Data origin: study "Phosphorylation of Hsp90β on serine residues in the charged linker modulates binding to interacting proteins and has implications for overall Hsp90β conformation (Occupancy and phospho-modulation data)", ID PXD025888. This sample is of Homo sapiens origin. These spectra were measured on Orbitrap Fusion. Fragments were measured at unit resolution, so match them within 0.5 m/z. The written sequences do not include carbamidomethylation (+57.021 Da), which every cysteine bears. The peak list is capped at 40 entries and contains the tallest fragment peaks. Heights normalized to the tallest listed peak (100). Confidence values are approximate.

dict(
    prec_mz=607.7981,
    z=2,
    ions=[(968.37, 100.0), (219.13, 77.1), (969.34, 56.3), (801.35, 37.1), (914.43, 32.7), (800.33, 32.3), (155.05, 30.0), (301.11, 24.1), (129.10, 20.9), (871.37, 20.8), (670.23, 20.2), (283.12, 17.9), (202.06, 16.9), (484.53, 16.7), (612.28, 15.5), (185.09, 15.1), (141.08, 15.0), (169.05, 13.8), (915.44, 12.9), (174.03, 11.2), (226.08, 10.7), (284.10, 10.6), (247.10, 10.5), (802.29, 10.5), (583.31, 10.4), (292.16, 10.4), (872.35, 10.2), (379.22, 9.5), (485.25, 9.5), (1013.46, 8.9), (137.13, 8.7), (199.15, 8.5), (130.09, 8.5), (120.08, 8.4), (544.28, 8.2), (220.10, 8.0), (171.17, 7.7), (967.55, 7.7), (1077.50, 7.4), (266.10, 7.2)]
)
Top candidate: M[Oxidation]VPAGMGAGLER[Label:13C(6)15N(4)]
Estimated confidence: near certain, 99%
Competing matches: nothing close
Elemental formula: C43[13C]6H85N11[15N]4O16S2
Precursor error: -0.5 ppm
Intensity explained: 45%
Source protein: Heterogeneous nuclear ribonucleoprotein M (HNRNPM, P52272)
Location: 532-543
Order not shown by the fragments: M1-V2, G5-M6, G7-E11
Annotation: y1 (185.09) | y6 (612.28) | y8 (800.33) | y9 (871.37) | y10 (968.37) | b2 (247.10) | a1 (120.08) | a2 (219.13) | y9+i (872.35) | y10+i (969.34)